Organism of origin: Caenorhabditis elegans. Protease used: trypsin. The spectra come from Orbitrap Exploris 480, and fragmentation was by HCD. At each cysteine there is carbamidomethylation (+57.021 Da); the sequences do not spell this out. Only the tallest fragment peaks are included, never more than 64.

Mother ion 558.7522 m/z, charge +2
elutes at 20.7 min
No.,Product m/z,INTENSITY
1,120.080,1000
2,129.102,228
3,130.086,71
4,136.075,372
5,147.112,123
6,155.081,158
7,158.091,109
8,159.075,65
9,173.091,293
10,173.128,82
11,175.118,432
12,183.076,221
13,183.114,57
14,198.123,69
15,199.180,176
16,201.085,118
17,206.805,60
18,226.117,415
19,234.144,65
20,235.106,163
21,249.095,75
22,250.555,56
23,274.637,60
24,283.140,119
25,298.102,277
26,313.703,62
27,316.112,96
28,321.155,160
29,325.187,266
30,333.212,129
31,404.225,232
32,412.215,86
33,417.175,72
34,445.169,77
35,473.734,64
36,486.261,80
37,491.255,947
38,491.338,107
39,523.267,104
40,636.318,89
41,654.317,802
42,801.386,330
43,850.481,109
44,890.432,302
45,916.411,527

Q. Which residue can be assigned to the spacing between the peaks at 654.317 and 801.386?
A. Observed 147.069, residue mass 147.068, matched to phenylalanine (F).

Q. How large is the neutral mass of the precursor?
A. Taking the proton mass 1.00728 off the m/z and then multiplying by 2 gives 1115.490 Da.

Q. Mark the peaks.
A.
* 175.118 = y1 +R
* 404.225 = y4 +GTA
* 491.255 = y5 +S
* 654.317 = y6 +Y
* 801.386 = y7 +F
* 916.411 = y8 +D
* 201.085 = b2 +EA
* 316.112 = b3 +D
* 158.091 = y1-NH3
* 183.076 = b2-H2O
* 298.102 = b3-H2O
* 445.169 = b4-H2O
* 173.091 = a2
* 159.075 = internal GT
* 120.080 = F immonium
* 136.075 = Y immonium

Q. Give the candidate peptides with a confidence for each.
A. EADFYSGTAR
Confidence in the match: 99%

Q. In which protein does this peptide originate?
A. Juxtamembrane domain-associated catenin (jac-1, Q9U308), residues 1153 to 1162.